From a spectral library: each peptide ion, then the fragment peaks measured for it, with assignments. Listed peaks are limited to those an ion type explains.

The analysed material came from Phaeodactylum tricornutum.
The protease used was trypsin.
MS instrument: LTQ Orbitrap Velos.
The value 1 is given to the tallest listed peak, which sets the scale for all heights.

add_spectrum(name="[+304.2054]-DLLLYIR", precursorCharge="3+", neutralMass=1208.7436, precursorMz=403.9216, data=[(136.08,0.13,"immonium Y"),(158.09,0.03,"y1-NH3"),(175.12,0.20,"y1"),(199.18,0.05,"int LL-CO"),(227.18,0.02,"int LL"),(249.16,0.13,"int LY-CO"),(271.18,0.10,"y2-NH3"),(277.15,0.09,"int LY"),(288.20,0.13,"y2"),(305.21,0.08,"cleaved tag"),(390.24,0.01,"int LLY"),(420.24,1.00,"b1"),(434.24,0.05,"y3-NH3"),(451.27,0.55,"y3"),(505.33,0.13,"a2"),(533.32,0.59,"b2"),(547.32,0.02,"y4-NH3"),(564.35,0.73,"y4"),(618.41,0.05,"a3"),(646.40,0.17,"b3"),(677.43,0.13,"y5"),(790.52,0.02,"y6")])
Assignment confidence: 99%

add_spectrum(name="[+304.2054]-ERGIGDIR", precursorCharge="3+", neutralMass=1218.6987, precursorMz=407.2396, data=[(102.06,0.01,"immonium E"),(112.09,0.03,"immonium R-NH3"),(175.12,0.15,"y1"),(271.18,0.04,"y2-NH3"),(288.20,0.79,"y2"),(295.68,0.04,"b2²⁺"),(305.21,0.02,"cleaved tag"),(315.68,0.02,"y6²⁺"),(324.19,0.02,"b3²⁺"),(393.73,0.02,"y7²⁺"),(401.23,0.01,"precursor-H2O³⁺"),(409.24,0.03,"b5²⁺"),(434.25,0.06,"b1"),(460.25,0.06,"y4"),(466.76,1.00,"b6²⁺"),(523.30,0.02,"b7²⁺"),(573.33,0.03,"y5"),(630.35,0.11,"y6")])
Assignment confidence: 99%

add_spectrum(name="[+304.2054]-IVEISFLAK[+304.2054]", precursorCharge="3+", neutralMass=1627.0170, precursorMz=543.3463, data=[(102.06,0.06,"immonium E"),(183.11,0.04,"int IS-H2O"),(201.12,0.02,"int IS"),(229.12,0.06,"int VE"),(233.16,0.08,"int FL-CO"),(235.11,0.05,"int SF"),(261.16,0.04,"int FL"),(261.68,0.02,"y2²⁺"),(305.21,0.12,"cleaved tag"),(318.22,0.02,"y3²⁺"),(348.19,0.02,"int ISF"),(390.30,0.03,"a1"),(418.29,0.39,"b1"),(451.32,0.57,"y1"),(517.36,0.36,"b2"),(522.35,1.00,"y2"),(618.41,0.04,"a3"),(635.44,0.32,"y3"),(646.41,0.70,"b3"),(731.50,0.02,"a4"),(759.49,0.17,"b4"),(782.51,0.10,"y4"),(828.51,0.51,"b5-H2O"),(846.52,0.31,"b5"),(869.54,0.09,"y5"),(965.59,0.04,"y6-NH3"),(975.58,0.19,"b6-H2O"),(993.59,0.13,"b6")])
Assignment confidence: 99%

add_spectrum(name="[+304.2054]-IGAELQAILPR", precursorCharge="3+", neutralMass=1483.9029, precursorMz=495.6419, data=[(101.07,0.13,"immonium Q"),(102.06,0.12,"immonium E"),(129.07,0.04,"int GA"),(157.13,0.03,"int AI-CO"),(172.11,0.02,"int QA-CO"),(175.12,0.10,"y1"),(185.13,0.03,"int AI"),(200.10,0.05,"int QA"),(201.09,0.03,"int AE"),(242.15,0.09,"int LQ"),(255.15,0.18,"y2-NH3"),(258.11,0.05,"int GAE"),(272.17,0.24,"y2"),(313.19,0.06,"int LQA"),(368.23,0.04,"y3-NH3"),(371.19,0.03,"int ELQ"),(385.26,0.27,"y3"),(390.30,0.03,"a1"),(418.29,0.27,"b1"),(475.32,0.28,"b2"),(498.34,0.38,"y4"),(518.36,0.06,"a3"),(546.35,0.34,"b3"),(569.38,0.71,"y5"),(647.40,0.10,"a4"),(675.40,1.00,"b4"),(680.41,0.20,"y6-NH3"),(697.43,0.43,"y6"),(760.48,0.04,"a5"),(788.48,0.21,"b5"),(810.52,0.09,"y7"),(916.54,0.07,"b6"),(987.58,0.04,"b7")])
Assignment confidence: 99%

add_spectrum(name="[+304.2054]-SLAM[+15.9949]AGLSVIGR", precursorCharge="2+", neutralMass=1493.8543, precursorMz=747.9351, data=[(112.09,0.17,"immonium R-NH3"),(158.09,0.24,"y1-NH3"),(175.12,1.00,"y1"),(215.11,0.16,"y2-NH3"),(232.14,0.18,"y2"),(328.20,0.11,"y3-NH3"),(345.22,0.16,"y3"),(392.24,0.71,"b1"),(444.29,0.13,"y4"),(477.33,0.25,"a2"),(487.32,0.16,"b2-H2O"),(505.33,0.26,"b2"),(531.32,0.16,"y5"),(548.37,0.11,"a3"),(576.36,0.28,"b3"),(701.43,0.36,"y7"),(715.93,0.73,"precursor-CH4SO²⁺"),(772.47,0.52,"y8"),(787.46,0.18,"b6-CH4SO"),(855.50,0.47,"y9-CH4SO"),(926.54,0.64,"y10-CH4SO"),(1039.62,0.53,"y11-CH4SO")])
Assignment confidence: 99%